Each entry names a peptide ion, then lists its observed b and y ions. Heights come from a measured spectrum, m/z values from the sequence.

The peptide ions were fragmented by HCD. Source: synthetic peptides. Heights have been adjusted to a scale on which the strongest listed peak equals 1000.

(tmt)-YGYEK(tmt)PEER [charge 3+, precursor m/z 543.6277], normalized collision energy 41
175.119 | 1000 <y(1)>
304.162 | 470 <y(2)>
393.234 | 150 <b(1)>
433.204 | 20 <y(3)>
444.261 | 150 <y(5)(2+)>
450.255 | 180 <b(2)>
508.782 | 30 <y(6)(2+)>
530.257 | 310 <y(4)>
550.313 | 390 <b(5)(2+)>
590.314 | 30 <y(7)(2+)>
598.839 | 30 <b(6)(2+)>
613.318 | 200 <b(3)>
618.825 | 190 <y(8)(2+)>
663.361 | 190 <b(7)(2+)>
727.882 | 220 <b(8)(2+)>
742.361 | 290 <b(4)>
887.515 | 30 <y(5)>
1016.557 | 20 <y(6)>
1236.642 | 60 <y(8)>

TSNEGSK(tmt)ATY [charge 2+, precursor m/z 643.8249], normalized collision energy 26
182.081 | 170 <y(1)>
189.087 | 210 <b(2)>
283.129 | 450 <y(2)>
303.130 | 180 <b(3)>
354.166 | 140 <y(3)>
432.173 | 430 <b(4)>
467.246 | 80 <b(7)(2+)>
489.194 | 90 <b(5)>
502.764 | 130 <b(8)(2+)>
549.785 | 90 <y(8)(2+)>
553.288 | 170 <b(9)(2+)>
711.424 | 360 <y(4)>
798.456 | 310 <y(5)>
855.477 | 1000 <y(6)>
933.484 | 280 <b(7)>
984.520 | 180 <y(7)>
1004.521 | 220 <b(8)>
1098.563 | 60 <y(8)>

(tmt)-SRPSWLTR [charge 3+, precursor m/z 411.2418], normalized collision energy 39
175.119 | 1000 <y(1)>
195.129 | 20 <y(3)(2+)>
237.155 | 420 <b(2)(2+)>
276.167 | 380 <y(2)>
285.682 | 140 <b(3)(2+)>
317.202 | 160 <b(1)>
329.198 | 130 <b(4)(2+)>
380.211 | 100 <y(6)(2+)>
389.251 | 690 <y(3)>
422.237 | 320 <b(5)(2+)>
458.262 | 40 <y(7)(2+)>
473.303 | 30 <b(2)>
478.779 | 200 <b(6)(2+)>
529.303 | 140 <b(7)(2+)>
575.330 | 300 <y(4)>
657.388 | 20 <b(4)>
662.362 | 200 <y(5)>
759.415 | 280 <y(6)>
843.467 | 30 <b(5)>

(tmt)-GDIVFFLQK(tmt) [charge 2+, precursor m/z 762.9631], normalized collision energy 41
287.192 | 60 <b(1)>
376.276 | 250 <y(1)>
402.219 | 1000 <b(2)>
504.334 | 200 <y(2)>
515.303 | 480 <b(3)>
614.371 | 510 <b(4)>
617.418 | 160 <y(3)>
761.440 | 420 <b(5)>
764.487 | 140 <y(4)>
908.508 | 220 <b(6)>
911.555 | 140 <y(5)>
1010.624 | 50 <y(6)>
1021.592 | 90 <b(7)>
1123.708 | 30 <y(7)>
1149.651 | 20 <b(8)>

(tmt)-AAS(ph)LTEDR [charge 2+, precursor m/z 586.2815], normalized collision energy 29
175.119 | 1000 <y(1)>
290.146 | 860 <y(2)>
301.207 | 200 <b(1)>
372.244 | 100 <b(2)>
419.188 | 110 <y(3)>
520.236 | 140 <y(4)>
633.320 | 460 <y(5)>
882.417 | 170 <b(6)>
997.444 | 230 <b(7)>

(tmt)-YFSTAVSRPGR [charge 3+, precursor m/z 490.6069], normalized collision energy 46
165.100 | 30 <y(3)(2+)>
175.119 | 590 <y(1)>
232.140 | 80 <y(2)>
243.151 | 30 <y(4)(2+)>
286.667 | 30 <y(5)(2+)>
329.193 | 780 <y(3)>
371.720 | 50 <y(7)(2+)>
393.234 | 1000 <b(1)>
422.243 | 40 <y(8)(2+)>
465.759 | 80 <y(9)(2+)>
485.294 | 30 <y(4)>
539.294 | 110 <y(10)(2+)>
540.302 | 550 <b(2)>
572.326 | 60 <y(5)>
627.334 | 440 <b(3)>
671.395 | 20 <y(6)>
728.382 | 290 <b(4)>
742.432 | 30 <y(7)>
799.419 | 130 <b(5)>
898.487 | 20 <b(6)>
930.512 | 50 <y(9)>
1077.580 | 30 <y(10)>